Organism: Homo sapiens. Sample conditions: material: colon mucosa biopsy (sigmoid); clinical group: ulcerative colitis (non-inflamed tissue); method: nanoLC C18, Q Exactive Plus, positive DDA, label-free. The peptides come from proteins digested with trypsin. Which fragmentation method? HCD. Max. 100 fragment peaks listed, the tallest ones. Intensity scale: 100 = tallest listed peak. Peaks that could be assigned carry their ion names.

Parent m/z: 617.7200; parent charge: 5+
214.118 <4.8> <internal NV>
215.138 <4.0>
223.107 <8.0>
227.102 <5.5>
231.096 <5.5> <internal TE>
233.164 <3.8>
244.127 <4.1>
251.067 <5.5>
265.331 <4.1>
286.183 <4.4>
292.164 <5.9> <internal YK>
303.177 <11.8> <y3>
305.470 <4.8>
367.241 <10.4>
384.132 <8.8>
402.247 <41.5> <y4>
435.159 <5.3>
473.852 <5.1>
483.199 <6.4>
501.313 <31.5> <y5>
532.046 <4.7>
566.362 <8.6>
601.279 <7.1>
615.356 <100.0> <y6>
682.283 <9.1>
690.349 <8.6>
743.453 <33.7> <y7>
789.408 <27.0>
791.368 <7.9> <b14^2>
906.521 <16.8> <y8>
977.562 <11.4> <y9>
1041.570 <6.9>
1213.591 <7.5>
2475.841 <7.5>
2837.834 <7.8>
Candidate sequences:
1) AVTEQGHELSN(deam)EERNLLSVAYKNVVGAR, outside chance, 30%
2) AVTEQ(deam)GHELSNEERNLLSVAYKNVVGAR, outside chance, 25%
3) AVTEQGHELSNEERN(deam)LLSVAYKNVVGAR, outside chance, 20%
4) AVTEQGHELSNEERNLLSVAYKNVVGAR isolated at M+1, outside chance, 15%